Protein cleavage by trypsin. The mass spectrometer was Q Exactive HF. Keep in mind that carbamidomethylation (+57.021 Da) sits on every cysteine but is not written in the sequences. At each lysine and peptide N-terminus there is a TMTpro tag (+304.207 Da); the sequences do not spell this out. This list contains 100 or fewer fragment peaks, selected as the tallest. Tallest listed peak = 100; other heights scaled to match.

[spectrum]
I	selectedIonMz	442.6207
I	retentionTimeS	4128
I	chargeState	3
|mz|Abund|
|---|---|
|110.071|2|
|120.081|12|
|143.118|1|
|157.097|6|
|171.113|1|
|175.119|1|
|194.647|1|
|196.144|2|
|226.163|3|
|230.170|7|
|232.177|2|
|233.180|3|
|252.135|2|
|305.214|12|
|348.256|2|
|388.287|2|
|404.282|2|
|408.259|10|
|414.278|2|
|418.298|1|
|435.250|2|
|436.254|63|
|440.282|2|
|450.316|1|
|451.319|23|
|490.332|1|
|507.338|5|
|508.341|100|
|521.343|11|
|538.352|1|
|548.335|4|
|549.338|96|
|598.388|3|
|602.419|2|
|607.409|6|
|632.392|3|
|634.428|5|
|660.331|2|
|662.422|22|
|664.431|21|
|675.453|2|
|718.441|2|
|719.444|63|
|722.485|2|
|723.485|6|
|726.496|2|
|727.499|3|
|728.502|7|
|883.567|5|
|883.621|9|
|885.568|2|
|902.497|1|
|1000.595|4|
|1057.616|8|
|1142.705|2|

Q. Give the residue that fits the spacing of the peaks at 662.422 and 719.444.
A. The residue mass of glycine (G) is 57.021, which matches the gap of 57.022.

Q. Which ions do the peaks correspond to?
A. 143.118: IG-CO internal; 157.097: GV internal; 171.113: IG internal; 226.163: y1(2+); 305.214: tag ion; 408.259: a1; 436.254: b1; 451.319: y1; 490.332: y2-H2O; 508.341: y2; 521.343: a2; 549.338: b2; 607.409: y3; 634.428: a3; 662.422: b3; 664.431: y4; 719.444: b4

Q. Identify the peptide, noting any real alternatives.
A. MLIGVGK - confident, 99%

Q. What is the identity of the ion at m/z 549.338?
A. The ion b2 gives the peak at m/z 549.338; it corresponds to the first 2 residues (ML), charge 1+.

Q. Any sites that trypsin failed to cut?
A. No, none.

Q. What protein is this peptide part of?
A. Diacylglycerol kinase beta (Dgkb, P49621), residues 263 to 269 (not unique: other genes encoding it, 1).

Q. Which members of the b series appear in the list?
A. b1, b2, b3 and b4.